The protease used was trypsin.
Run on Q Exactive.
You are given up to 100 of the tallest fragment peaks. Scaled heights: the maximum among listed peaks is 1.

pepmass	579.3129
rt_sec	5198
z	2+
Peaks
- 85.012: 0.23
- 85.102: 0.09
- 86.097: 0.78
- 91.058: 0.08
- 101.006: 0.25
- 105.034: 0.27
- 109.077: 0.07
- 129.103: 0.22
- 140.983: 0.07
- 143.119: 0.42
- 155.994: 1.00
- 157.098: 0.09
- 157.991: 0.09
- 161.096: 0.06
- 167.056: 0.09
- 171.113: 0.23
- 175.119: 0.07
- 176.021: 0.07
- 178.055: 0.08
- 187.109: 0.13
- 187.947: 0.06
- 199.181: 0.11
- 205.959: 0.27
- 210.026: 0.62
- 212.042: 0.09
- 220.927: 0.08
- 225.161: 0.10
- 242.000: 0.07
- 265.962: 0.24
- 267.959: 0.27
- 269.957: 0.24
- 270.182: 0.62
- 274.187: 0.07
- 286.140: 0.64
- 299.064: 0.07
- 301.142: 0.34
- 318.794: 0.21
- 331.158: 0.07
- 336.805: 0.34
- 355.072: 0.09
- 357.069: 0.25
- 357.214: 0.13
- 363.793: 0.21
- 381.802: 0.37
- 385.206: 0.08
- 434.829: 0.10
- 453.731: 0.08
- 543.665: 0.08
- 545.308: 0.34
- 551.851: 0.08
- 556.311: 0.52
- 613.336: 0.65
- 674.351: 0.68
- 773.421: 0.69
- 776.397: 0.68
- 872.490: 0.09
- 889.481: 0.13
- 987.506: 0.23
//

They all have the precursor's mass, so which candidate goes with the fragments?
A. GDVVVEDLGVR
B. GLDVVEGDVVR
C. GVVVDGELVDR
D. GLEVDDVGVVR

B: GLDVVEGDVVR. How many b and y ions match? 2 for A, 10 for B, 2 for C and 4 for D.

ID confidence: high
Assigned peaks: [(175.12, "y1"), (274.19, "y2"), (545.31, "y5"), (674.35, "y6"), (773.42, "y7"), (872.49, "y8"), (987.51, "y9"), (171.11, "b2"), (286.14, "b3"), (385.21, "b4"), (143.12, "a2"), (357.21, "a4"), (86.10, "imm(L/I)")]